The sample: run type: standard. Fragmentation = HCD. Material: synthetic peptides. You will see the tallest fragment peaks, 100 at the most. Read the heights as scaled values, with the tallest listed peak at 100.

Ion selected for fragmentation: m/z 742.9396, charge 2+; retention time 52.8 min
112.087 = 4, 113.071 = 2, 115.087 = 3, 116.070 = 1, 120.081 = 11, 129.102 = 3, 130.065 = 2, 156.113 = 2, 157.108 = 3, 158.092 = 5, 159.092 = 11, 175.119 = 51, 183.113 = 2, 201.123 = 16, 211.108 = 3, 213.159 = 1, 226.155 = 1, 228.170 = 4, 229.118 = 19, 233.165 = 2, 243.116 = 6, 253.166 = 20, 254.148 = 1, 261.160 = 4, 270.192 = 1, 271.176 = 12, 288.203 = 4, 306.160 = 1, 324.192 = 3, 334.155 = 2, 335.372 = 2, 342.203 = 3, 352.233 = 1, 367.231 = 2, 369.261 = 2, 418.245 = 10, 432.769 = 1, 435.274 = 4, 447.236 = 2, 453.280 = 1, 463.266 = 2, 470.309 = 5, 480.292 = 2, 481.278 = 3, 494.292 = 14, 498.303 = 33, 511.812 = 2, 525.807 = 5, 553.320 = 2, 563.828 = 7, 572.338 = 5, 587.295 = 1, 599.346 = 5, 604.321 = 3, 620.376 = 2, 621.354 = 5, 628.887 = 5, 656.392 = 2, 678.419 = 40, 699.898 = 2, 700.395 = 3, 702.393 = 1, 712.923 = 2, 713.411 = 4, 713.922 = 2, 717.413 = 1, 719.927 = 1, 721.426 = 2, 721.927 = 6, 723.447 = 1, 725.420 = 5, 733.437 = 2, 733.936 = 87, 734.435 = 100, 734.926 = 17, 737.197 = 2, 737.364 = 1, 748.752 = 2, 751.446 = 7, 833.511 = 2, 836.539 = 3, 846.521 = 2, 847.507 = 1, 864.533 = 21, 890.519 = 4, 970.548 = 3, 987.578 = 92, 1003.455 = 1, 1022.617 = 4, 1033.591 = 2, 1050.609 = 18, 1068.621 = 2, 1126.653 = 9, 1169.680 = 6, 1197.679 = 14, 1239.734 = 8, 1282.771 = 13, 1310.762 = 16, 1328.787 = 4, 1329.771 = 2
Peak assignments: 112.087 is R-NH3 immonium | 120.081 is F immonium | 157.108 is y1-H2O | 158.092 is y1-NH3 | 159.092 is W immonium | 175.119 is y1 | 201.123 is a2 | 211.108 is b2-H2O | 213.159 is int. VL | 229.118 is b2 | 233.165 is int. FL-CO | 254.148 is int. PGV | 261.160 is int. FL | 270.192 is y2-H2O | 271.176 is y2-NH3 | 288.203 is y2 | 306.160 is int. WF-CO | 324.192 is b3-H2O | 334.155 is int. WF | 342.203 is b3 | 367.231 is int. PGVL | 369.261 is int. VLR | 418.245 is y3-NH3 | 432.769 is b8²⁺ | 435.274 is y3 | 447.236 is int. LWF | 470.309 is a4 | 480.292 is b4-H2O | 481.278 is b4-NH3 | 494.292 is y8²⁺ | 498.303 is b4 | 525.807 is b9²⁺ | 563.828 is y9-NH3²⁺ | 572.338 is y9²⁺ | 599.346 is b10²⁺ | 604.321 is y4-NH3 | 620.376 is y10-NH3²⁺ | 621.354 is y4 | 628.887 is y10²⁺ | 678.419 is y11²⁺ | 717.413 is y5-NH3 | 723.447 is a7 | 733.437 is b7-H2O | 733.936 is parent-H2O²⁺ | 734.435 is y5 | 751.446 is b7 | 833.511 is y6 | 836.539 is a8 | 846.521 is b8-H2O | 847.507 is b8-NH3 | 864.533 is b8 | 890.519 is y7 | 970.548 is y8-NH3 | 987.578 is y8 | 1022.617 is a9 | 1033.591 is b9-NH3 | 1050.609 is b9 | 1126.653 is y9-NH3 | 1169.680 is a10 | 1197.679 is b10 | 1239.734 is y10-NH3 | 1282.771 is a11 | 1310.762 is b11
Best hit: EVLRPGVLWFLR
How sure: 99%
Could also be: none in contention
Calculated mass: 1483.8664 Da
Backbone bonds with an ion: 11 of 11
Residues the ladder does not order: none